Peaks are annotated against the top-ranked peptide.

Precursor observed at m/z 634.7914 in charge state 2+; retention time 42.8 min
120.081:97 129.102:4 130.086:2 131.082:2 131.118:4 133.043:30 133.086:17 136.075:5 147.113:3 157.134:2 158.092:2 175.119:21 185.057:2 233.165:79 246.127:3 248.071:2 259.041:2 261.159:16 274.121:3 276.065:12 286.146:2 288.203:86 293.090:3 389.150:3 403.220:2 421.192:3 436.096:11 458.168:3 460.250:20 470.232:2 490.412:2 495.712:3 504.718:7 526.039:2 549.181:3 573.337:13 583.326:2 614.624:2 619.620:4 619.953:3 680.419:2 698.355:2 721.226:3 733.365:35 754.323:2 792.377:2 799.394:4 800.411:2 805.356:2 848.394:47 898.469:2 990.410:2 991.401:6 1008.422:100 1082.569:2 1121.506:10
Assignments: 175.119: y1; 288.203: y2; 460.250: y4; 573.337: y5; 733.365: y6; 848.394: y7; 1008.422: y8; 504.718: y8²⁺; 1121.506: y9; 261.159: b2; 421.192: b3; 158.092: y1-NH3; 990.410: y8-H2O; 991.401: y8-NH3; 495.712: y8-H2O²⁺; 233.165: a2; 246.127: internal-LC[Carbamidomethyl]-CO; 248.071: internal-C[Carbamidomethyl]D-CO; 274.121: internal-LC[Carbamidomethyl]; 276.065: internal-C[Carbamidomethyl]D; 389.150: internal-LC[Carbamidomethyl]D; 436.096: internal-C[Carbamidomethyl]DC[Carbamidomethyl]; 549.181: internal-LC[Carbamidomethyl]DC[Carbamidomethyl]; 120.081: imm(F); 133.043: imm(C(cam))
Top candidate: FLC[Carbamidomethyl]DC[Carbamidomethyl]LGDIR
Conf.: high
Runners-up: -
Calculated monoisotopic mass: 1267.5689 Da
Precursor error: -0.5 ppm
Matched intensity: 87%
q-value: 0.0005
Source protein: Acetyltransferase component of pyruvate dehydrogenase complex (aceF, Q5ZVD7)
Organism: Legionella pneumophila

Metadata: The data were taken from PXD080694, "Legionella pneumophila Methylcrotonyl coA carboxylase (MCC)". The study covers Legionella pneumophila subsp. pneumophila and Legionella pneumophila subsp. pneumophila str. Philadelphia 1. Recorded for this sample: strain: Philadelphia 1 (ATCC 33152); extract: StrepXT affinity purification, SDS-PAGE gel band. Proteins were subjected to digestion with trypsin. Data acquired on Orbitrap Exploris 240.